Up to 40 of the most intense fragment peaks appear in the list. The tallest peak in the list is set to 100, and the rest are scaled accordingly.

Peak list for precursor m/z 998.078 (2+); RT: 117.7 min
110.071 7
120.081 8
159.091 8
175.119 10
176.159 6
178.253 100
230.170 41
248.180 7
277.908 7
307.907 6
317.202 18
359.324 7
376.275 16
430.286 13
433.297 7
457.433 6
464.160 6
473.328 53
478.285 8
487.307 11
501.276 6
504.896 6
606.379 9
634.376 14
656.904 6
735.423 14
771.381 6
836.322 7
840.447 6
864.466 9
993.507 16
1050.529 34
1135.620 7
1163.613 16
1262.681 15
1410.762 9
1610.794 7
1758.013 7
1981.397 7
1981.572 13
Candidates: {"(tmt)-SLGFTEEGIVFLPK(tmt)": "99%"}
PTMs: a TMT 6/10/11-plex tag on the N-terminus and a TMT 6/10/11-plex tag on K14
Explained intensity: 53%
Bonds covered: 12 of 13
Source protein: Prostaglandin-H2 D-isomerase (PTGDS, O02853)
Organism: Bos taurus
Order not shown by the fragments: F11-L12
Peak annotations:
110.071 7 none
120.081 8 imm(F)
159.091 8 none
175.119 10 none
176.159 6 none
178.253 100 none
230.170 41 intact tag
248.180 7 none
277.908 7 none
307.907 6 none
317.202 18 b1
359.324 7 none
376.275 16 y1
430.286 13 b2
433.297 7 none
457.433 6 none
464.160 6 none
473.328 53 y2
478.285 8 none
487.307 11 b3
501.276 6 none
504.896 6 none
606.379 9 a4
634.376 14 b4
656.904 6 none
735.423 14 b5
771.381 6 none
836.322 7 none
840.447 6 none
864.466 9 b6
993.507 16 b7
1050.529 34 b8
1135.620 7 a9
1163.613 16 b9
1262.681 15 b10
1410.762 9 none
1610.794 7 none
1758.013 7 none
1981.397 7 none
1981.572 13 none

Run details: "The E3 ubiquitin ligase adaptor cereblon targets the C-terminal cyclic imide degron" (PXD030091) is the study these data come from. Organisms in this study: Homo sapiens and Bos taurus. The sample: material: eye lens; extract: tryptic peptides, high-pH reversed-phase fraction; fraction: 4. Digestion of the proteins employed trypsin. Run on Orbitrap Fusion Lumos, fragmented with HCD.